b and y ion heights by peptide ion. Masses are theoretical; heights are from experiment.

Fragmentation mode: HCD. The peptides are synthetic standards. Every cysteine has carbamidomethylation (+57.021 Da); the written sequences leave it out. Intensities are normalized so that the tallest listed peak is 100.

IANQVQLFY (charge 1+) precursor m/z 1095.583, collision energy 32
182.081 5 y1+
185.128 24 b2+
299.171 48 b3+
329.150 22 y2+
427.230 100 b4+
526.298 53 b5+
570.292 3 y4+
654.357 28 b6+
669.361 1 y5+
767.441 8 b7+
797.419 2 y6+
914.509 2 b8+

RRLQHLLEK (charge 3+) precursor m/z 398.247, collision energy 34
147.113 27 y1+
157.108 1 b2++
276.155 7 y2+
277.680 5 b4++
313.210 1 b2+
346.209 90 b5++
402.751 100 b6++
426.294 3 b3+
459.293 46 b7++
502.324 4 y4+
523.815 35 b8++
554.352 5 b4+
639.382 1 y5+
691.411 9 b5+
804.495 2 b6+

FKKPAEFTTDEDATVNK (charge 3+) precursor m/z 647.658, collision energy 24
147.113 4 y1+
261.156 15 y2+
276.171 12 b2+
351.203 2 b6++
360.224 5 y3+
404.266 3 b3+
424.737 13 b7++
446.206 2 y8++
461.272 14 y4+
475.261 26 b8++
496.730 8 y9++
525.785 16 b9++
532.309 12 y5+
547.254 7 y10++
572.355 1 b5+
583.298 23 b10++
620.788 3 y11++
647.336 100 y6+
647.819 69 b11++
701.398 10 b6+
705.333 9 b12++
740.851 8 b13++
769.354 8 y14++
776.378 22 y7+
791.375 6 b14++
833.402 16 y15++
840.909 7 b15++
848.466 9 b7+
891.405 36 y8+
897.449 3 y16++
897.931 6 b16++
949.514 9 b8+
992.453 33 y9+
1050.562 2 b9+
1093.501 10 y10+
1165.589 2 b10+
1240.569 2 y11+

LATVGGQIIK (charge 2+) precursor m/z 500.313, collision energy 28
147.113 13 y1+
185.128 47 b2+
260.197 6 y2+
286.176 22 b3+
357.729 6 y7++
373.281 1 y3+
385.245 2 b4+
408.253 14 y8++
443.771 2 y9++
558.361 9 y5+
615.382 100 y6+
627.346 2 b7+
714.451 36 y7+
740.430 3 b8+
815.499 65 y8+
853.514 1 b9+
886.536 16 y9+

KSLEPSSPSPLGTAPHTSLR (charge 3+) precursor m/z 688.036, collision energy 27
175.119 3 y1+
216.134 2 b2+
307.174 5 y5++
329.218 3 b3+
355.701 37 y6++
375.235 3 y3+
391.219 7 y7++
441.743 7 y8++
457.235 3 b9++
458.261 31 b4+
470.254 12 y9++
476.283 6 y4+
505.761 9 b10++
555.314 6 b5+
562.303 5 b11++
575.322 37 y11++
590.814 8 b12++
613.342 6 y5+
618.838 3 y12++
641.338 13 b13++
642.346 5 b6+
667.365 16 y13++
676.856 7 b14++
710.394 100 y6+
710.881 5 y14++
729.378 15 b7+
754.397 2 y15++
781.432 13 y7+
793.912 9 b16++
802.923 58 y16++
844.436 3 b17++
867.444 4 y17++
882.479 11 y8+
913.463 33 b9+
923.987 3 y18++
939.501 37 y9+
967.503 8 y19++
1052.585 7 y10+
1123.599 6 b11+
1149.637 7 y11+
1180.621 4 b12+
1236.670 2 y12+
1281.668 2 b13+
1333.722 3 y13+
1352.706 9 b14+

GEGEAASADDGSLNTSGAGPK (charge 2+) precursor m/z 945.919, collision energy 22
244.166 16 y2+
301.187 20 y3+
429.246 21 y5+
444.173 22 b5+
515.210 47 b6+
516.278 18 y6+
602.242 16 b7+
617.325 15 y7+
673.279 29 b8+
731.368 37 y8+
759.855 20 y17++
788.306 31 b9+
844.452 20 y9+
852.887 35 y19++
903.333 24 b10+
988.506 38 y11+
1103.533 43 y12+
1218.560 76 y13+
1289.597 63 y14+
1376.629 100 y15+
1447.666 48 y16+

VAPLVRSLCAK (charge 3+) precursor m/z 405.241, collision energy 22
147.113 1 y1+
171.113 14 b2+
218.150 1 y2+
268.166 1 b3+
367.703 1 y6++
378.181 1 y3+
381.250 1 b4+
417.237 3 y7++
473.779 4 y8++
491.265 1 y4+
522.305 100 y9++
557.824 15 y10++
578.297 1 y5+
734.398 1 y6+
833.466 1 y7+
946.550 1 y8+

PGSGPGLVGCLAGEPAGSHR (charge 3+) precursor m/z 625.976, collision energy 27
155.081 3 b2+
175.119 5 y1+
200.109 1 y3++
242.114 2 b3+
299.135 4 b4+
312.178 1 y2+
312.664 72 y6++
377.186 1 y7++
399.210 1 y3+
405.696 6 y8++
441.215 7 y9++
453.209 1 b6+
456.231 8 y4+
497.757 3 y10++
527.268 9 y5+
566.293 27 b7+
577.772 2 y11++
606.283 7 y12++
624.321 100 y6+
655.817 8 y13++
665.362 21 b8+
712.359 1 y14++
722.383 4 b9+
740.870 1 y15++
753.364 7 y7+
789.396 5 y16++
810.385 34 y8+
817.907 2 y17++
861.423 2 y18++
881.422 18 y9+
882.414 23 b10+
889.934 4 y19++
994.506 3 y10+
995.498 14 b11+
1066.535 6 b12+
1123.556 6 b13+
1154.537 1 y11+
1211.559 2 y12+
1252.599 11 b14+

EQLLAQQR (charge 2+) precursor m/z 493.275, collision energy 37
175.119 16 y1+
258.108 24 b2+
303.178 11 y2+
371.193 5 b3+
431.236 23 y3+
502.273 100 y4+
555.314 1 b5+
615.357 73 y5+
728.441 61 y6+
856.500 1 y7+

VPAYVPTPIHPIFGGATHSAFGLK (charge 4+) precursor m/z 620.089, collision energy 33
147.113 28 y1+
159.113 5 y3++
197.128 47 b2+
260.197 8 y2+
268.166 34 b3+
311.171 5 y9+++
317.218 13 y3+
380.211 26 y7++
430.735 6 y8++
431.229 84 b4+
464.287 10 y4+
468.254 16 y14+++
513.940 29 y15+++
523.275 6 y11++
530.297 30 b5+
535.324 9 y5+
538.300 4 b10++
583.986 94 y17+++
596.809 43 y12++
617.669 17 y18+++
622.356 36 y6+
650.019 87 y19+++
653.351 15 y13++
683.042 21 y20+++
701.878 100 y14++
728.398 10 b7+
759.415 22 y7+
770.407 35 y15++
809.443 12 b16++
860.462 11 y8+
875.475 78 y17++
925.999 11 y18++
931.500 12 y9+
938.535 8 b9+
974.526 71 y19++
988.521 10 y10+
1024.060 7 y20++
1045.542 16 y11+
1192.611 22 y12+
1402.748 33 y14+

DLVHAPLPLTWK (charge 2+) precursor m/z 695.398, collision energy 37
147.113 31 y1+
229.118 56 b2+
317.171 2 b6++
328.187 6 b3+
333.192 53 y2+
373.713 1 b7++
379.234 3 y6++
422.240 7 b8++
427.760 1 y7++
434.240 42 y3+
465.246 76 b4+
529.306 2 b10++
531.808 10 y9++
536.283 67 b5+
547.324 5 y4+
581.343 1 y10++
633.336 6 b6+
644.377 100 y5+
746.420 31 b7+
757.461 6 y6+
843.472 1 b8+
854.513 56 y7+
925.551 25 y8+
956.556 5 b9+
1057.604 2 b10+
1062.609 10 y9+
1161.678 1 y10+